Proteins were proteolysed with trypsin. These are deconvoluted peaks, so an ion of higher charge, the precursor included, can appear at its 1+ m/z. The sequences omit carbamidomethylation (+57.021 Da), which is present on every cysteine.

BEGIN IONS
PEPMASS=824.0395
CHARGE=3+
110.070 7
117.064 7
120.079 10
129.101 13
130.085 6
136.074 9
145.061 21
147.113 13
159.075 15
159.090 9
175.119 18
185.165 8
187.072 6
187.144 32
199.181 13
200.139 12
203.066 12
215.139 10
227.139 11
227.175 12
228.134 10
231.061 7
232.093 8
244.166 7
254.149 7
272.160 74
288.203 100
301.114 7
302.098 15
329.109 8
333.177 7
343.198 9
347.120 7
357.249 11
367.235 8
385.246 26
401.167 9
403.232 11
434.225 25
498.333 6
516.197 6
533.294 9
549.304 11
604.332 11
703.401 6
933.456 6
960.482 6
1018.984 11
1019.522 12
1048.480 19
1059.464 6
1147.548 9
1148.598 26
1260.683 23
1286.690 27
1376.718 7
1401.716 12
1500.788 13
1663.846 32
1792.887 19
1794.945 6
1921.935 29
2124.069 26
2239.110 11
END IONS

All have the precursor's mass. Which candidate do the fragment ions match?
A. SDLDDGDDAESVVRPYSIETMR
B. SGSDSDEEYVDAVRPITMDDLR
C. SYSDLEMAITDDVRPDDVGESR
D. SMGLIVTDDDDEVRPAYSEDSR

Candidate B. Counting the matched b and y ions gives 2 for A, 14 for B, 1 for C and 1 for D.

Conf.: very strong
Ions assigned: y(1)+ = 175.119; y(2)+ = 288.203; y(3)+ = 403.232; y(8)+ = 960.482; y(11)+ = 1286.690; y(12)+ = 1401.716; y(13)+ = 1500.788; y(14)+ = 1663.846; y(15)+ = 1792.887; y(16)+ = 1921.935; y(17)++ = 1018.984; b(2)+ = 145.061; b(3)+ = 232.093; b(4)+ = 347.120; b(4)-H2O+ = 329.109; a(2)+ = 117.064; imm(Y) = 136.074